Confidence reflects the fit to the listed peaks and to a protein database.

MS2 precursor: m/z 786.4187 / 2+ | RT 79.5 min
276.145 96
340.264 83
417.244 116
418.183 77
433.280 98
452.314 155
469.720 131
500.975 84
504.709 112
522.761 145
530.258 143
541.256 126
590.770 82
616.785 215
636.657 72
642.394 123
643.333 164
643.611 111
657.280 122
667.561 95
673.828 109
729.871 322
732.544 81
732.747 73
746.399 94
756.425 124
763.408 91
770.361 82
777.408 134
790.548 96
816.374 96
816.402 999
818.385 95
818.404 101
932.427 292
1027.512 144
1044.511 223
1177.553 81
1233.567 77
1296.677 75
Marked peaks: 816.402 y7, 1044.511 y9, 522.761 y9 2+, 616.785 y11 2+, 729.871 y13 2+, 756.425 b7, 1296.677 b12, 777.408 precursor-H2O 2+, 541.256 internal PAEKD
Peptide call: ILLGMLDPAEKDEK (0.65)

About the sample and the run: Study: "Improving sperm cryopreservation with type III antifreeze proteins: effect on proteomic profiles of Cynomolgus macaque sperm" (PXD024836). Digestion enzyme: trypsin. Spectrometer: timsTOF Pro.